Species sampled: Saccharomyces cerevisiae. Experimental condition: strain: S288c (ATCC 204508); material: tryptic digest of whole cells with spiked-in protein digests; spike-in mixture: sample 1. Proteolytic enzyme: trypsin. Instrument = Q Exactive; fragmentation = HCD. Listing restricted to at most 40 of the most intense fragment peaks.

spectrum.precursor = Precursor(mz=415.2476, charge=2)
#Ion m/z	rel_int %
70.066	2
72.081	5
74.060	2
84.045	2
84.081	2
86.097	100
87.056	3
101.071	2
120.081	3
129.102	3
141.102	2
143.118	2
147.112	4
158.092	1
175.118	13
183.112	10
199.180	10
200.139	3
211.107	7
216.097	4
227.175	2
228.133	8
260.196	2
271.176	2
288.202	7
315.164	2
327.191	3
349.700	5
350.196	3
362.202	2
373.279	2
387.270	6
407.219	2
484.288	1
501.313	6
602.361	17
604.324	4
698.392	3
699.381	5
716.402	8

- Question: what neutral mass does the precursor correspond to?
  The m/z less the proton mass (1.00728), all multiplied by 2, is 828.481 Da.

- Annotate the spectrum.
  72.08 imm. V | 74.06 imm. T | 86.10 imm. L/I | 87.06 imm. N | 158.09 y1-NH3 | 175.12 y1 | 200.14 a2 | 211.11 b2-NH3 | 216.10 int NT | 228.13 b2 | 271.18 y2-NH3 | 288.20 y2 | 315.16 int TNV | 349.70 y6-H2O(2+) | 387.27 y3 | 484.29 y4-NH3 | 501.31 y4 | 602.36 y5 | 698.39 y6-H2O | 699.38 y6-NH3 | 716.40 y6

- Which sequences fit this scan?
  LNTNVIR - almost certain, 99%

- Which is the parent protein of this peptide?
  1,3-beta-glucanosyltransferase GAS1 (GAS1, P22146), residues 84 to 90.

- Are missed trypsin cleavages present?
  No site was missed.

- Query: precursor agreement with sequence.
  The deviation from the calculated m/z of 415.2482 is -1.3 ppm.